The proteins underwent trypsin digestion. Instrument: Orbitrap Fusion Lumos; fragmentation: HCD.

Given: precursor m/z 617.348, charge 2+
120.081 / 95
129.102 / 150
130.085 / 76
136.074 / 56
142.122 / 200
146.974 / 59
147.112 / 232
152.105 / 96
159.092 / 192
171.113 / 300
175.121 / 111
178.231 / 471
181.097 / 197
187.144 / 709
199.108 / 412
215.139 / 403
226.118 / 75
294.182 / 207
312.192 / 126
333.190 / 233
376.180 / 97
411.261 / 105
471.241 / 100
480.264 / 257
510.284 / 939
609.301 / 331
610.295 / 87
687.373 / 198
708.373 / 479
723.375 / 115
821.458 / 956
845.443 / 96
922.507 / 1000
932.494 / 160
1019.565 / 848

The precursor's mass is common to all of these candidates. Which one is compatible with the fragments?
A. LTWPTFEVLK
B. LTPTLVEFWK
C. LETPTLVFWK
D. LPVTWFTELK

Candidate B.

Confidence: secure, 99%
Peak assignments:
147.112 → y1
333.190 → y2
480.264 → y3
609.301 → y4
708.373 → y5
821.458 → y6
922.507 → y7
1019.565 → y8
510.284 → y8 2+
215.139 → b2
312.192 → b3
129.102 → y1-H2O
130.085 → y1-NH3
294.182 → b3-H2O
187.144 → a2
171.113 → internal TP-CO
181.097 → internal TP-H2O
199.108 → internal TP
411.261 → internal PTLV
687.373 → internal PTLVEF
120.081 → imm. F
159.092 → imm. W